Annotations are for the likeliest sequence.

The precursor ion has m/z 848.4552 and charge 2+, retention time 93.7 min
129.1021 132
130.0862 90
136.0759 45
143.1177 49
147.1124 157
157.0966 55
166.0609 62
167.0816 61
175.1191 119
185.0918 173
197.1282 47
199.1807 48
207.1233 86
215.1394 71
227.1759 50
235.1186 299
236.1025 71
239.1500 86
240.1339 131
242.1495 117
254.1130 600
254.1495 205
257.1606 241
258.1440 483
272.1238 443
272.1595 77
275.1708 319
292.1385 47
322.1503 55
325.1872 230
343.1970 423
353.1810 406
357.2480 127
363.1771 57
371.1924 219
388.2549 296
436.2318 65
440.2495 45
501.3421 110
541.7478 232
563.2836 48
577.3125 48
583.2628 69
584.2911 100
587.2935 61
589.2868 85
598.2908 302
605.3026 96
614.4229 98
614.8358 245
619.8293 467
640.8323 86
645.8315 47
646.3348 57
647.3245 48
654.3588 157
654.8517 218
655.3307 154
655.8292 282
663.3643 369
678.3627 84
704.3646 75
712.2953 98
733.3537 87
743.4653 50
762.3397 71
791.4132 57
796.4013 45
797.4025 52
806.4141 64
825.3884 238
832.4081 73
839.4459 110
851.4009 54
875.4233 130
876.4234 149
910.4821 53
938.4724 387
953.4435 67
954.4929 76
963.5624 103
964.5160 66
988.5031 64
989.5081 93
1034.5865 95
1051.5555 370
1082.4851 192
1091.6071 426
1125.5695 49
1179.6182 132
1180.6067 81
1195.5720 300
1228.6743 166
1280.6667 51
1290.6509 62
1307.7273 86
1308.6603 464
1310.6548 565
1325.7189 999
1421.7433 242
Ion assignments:
| m/z | ion |
|---|---|
| 147.11 | y1 |
| 275.17 | y2 |
| 388.25 | y3 |
| 501.34 | y4 |
| 614.42 | y5 |
| 743.47 | y6 |
| 1034.59 | y9 |
| 1091.61 | y10 |
| 1228.67 | y11 |
| 614.84 | y11++ |
| 1325.72 | y12 |
| 663.36 | y12++ |
| 185.09 | b2 |
| 272.12 | b3 |
| 371.19 | b4 |
| 605.30 | b6 |
| 953.44 | b10 |
| 1082.49 | b11 |
| 541.75 | b11++ |
| 1195.57 | b12 |
| 598.29 | b12++ |
| 1308.66 | b13 |
| 1421.74 | b14 |
| 129.10 | y1-H2O |
| 130.09 | y1-NH3 |
| 257.16 | y2-H2O |
| 258.14 | y2-NH3 |
| 654.36 | y12-H2O++ |
| 654.85 | y12-NH3++ |
| 791.41 | y15-NH3++ |
| 167.08 | b2-H2O |
| 254.11 | b3-H2O |
| 353.18 | b4-H2O |
| 587.29 | b6-H2O |
| 589.29 | b12-H2O++ |
| 1290.65 | b13-H2O |
| 645.83 | b13-H2O++ |
| 157.10 | a2 |
| 343.20 | a4 |
| 577.31 | a6 |
| 1280.67 | a13 |
| 839.45 | precursor-H2O++ |
| 197.13 | internal VP |
| 199.18 | internal LL-CO |
| 207.12 | internal PH-CO |
| 227.18 | internal LL |
| 235.12 | internal PH |
| 242.15 | internal IQ |
| 292.14 | internal PHG |
| 363.18 | internal PHGA |
| 583.26 | internal PHGAGY |
| 136.08 | imm. Y |
| 646.33 | b13-H2O++ 13C |
Candidate: PSSVPHGAGYELLIQK 99%
PTMs: none | Elemental formula: C77H122N20O23 | Calculated monoisotopic mass: 1694.8992 Da | Intensity explained: 64% | Cleavages seen: 12 of 15 | Observed mass: 1694.896 Da

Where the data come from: Sampled organism(s): Homo sapiens. Enzymatic digestion was performed using trypsin. The spectra were recorded with HCD fragmentation.